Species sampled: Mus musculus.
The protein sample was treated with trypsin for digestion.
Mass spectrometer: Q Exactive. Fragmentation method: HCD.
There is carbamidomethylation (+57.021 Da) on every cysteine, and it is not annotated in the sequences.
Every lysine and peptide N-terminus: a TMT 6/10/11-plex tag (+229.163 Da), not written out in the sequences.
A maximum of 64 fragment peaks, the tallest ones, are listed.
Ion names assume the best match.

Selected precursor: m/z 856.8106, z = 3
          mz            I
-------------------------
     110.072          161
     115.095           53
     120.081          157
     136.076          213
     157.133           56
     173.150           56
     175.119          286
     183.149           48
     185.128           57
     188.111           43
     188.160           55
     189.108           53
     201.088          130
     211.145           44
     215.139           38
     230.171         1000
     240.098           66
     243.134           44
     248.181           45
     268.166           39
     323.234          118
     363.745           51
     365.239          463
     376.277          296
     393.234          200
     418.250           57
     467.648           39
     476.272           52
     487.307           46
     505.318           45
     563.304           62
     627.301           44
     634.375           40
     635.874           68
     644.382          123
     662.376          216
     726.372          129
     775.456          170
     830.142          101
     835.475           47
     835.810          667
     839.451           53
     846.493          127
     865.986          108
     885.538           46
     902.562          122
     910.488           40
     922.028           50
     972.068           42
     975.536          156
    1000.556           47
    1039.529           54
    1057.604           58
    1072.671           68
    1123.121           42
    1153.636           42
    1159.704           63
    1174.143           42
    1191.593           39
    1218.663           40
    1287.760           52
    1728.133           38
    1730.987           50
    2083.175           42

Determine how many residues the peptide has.
Residues: 19.

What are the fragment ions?
136.076 immonium Y; 175.119 y(1); 230.171 cleaved tag; 323.234 y(3)^2+; 365.239 a(1); 393.234 b(1); 476.272 b(2)-CH4SO; 563.304 b(3)-CH4SO; 627.301 b(3); 635.874 y(10)-NH3^2+; 644.382 y(10)^2+; 662.376 b(4)-CH4SO; 726.372 b(4); 775.456 b(5)-CH4SO; 835.475 precursor-CH4SO^3+; 839.451 b(5); 846.493 b(6)-CH4SO; 885.538 y(6)-NH3; 902.562 y(6); 910.488 b(6); 922.028 y(15)^2+; 975.536 b(7)-CH4SO; 1039.529 b(7); 1072.671 y(8); 1159.704 y(9); 1287.760 y(10)

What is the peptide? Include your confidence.
YM[+15.9949]SVIAELEQSGLGAELKR (0.99)